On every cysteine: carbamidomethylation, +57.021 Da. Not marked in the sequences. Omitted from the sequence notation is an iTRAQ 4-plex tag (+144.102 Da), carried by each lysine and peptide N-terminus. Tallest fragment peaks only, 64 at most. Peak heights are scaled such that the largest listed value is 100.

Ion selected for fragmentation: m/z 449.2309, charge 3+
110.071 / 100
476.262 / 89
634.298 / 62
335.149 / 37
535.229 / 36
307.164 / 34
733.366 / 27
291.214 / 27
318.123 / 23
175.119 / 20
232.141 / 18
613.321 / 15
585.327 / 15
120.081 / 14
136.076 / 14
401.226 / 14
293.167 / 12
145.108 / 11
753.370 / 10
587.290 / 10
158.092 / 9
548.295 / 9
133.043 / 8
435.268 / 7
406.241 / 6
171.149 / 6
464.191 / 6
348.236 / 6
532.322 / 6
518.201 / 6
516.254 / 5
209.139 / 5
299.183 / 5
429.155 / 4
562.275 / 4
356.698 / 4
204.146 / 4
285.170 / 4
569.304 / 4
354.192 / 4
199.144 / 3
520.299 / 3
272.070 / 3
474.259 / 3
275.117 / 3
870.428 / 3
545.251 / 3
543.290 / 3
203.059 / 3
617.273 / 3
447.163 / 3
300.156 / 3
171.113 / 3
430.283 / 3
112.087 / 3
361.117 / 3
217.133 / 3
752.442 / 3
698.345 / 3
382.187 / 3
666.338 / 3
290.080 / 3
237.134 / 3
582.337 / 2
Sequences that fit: {"SPFHVVAECR": 0.99}
Elemental formula: C56[13C]3H92N17[15N]O16S
Backbone bonds with an ion: 8 of 9
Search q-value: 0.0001
Precursor neutral mass: 1344.671 Da
Termini: one end was not made by the enzyme
Fragment annotation:
110.071	imm(H)
112.087	imm(R-NH3)
120.081	imm(F)
133.043	imm(C(cam))
145.108	cleaved tag
158.092	y1-NH3
171.113	int(VA)
171.149	int(VV-CO)
175.119	y1
199.144	int(VV)
204.146	a1
209.139	int(HV-CO)
232.141	b1
237.134	int(HV)
272.070	int(EC-H2O)
290.080	int(EC)
300.156	int(VAE)
307.164	b4++
318.123	y2-NH3
335.149	y2
356.698	b5++
361.117	int(AEC)
382.187	int(PFH)
447.163	y3-NH3
464.191	y3
476.262	b3
518.201	y4-NH3
535.229	y4
585.327	a4
613.321	b4
617.273	y5-NH3
634.298	y5
733.366	y6
870.428	y7

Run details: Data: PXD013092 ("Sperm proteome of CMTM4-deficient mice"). Taxon: Mus musculus. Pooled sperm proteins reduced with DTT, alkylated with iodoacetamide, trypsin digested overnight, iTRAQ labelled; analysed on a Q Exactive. Experimental condition: material: sperm; itraq mix: Cmtm4 knockout and wild type. The protease here was trypsin. Data were collected on Q Exactive.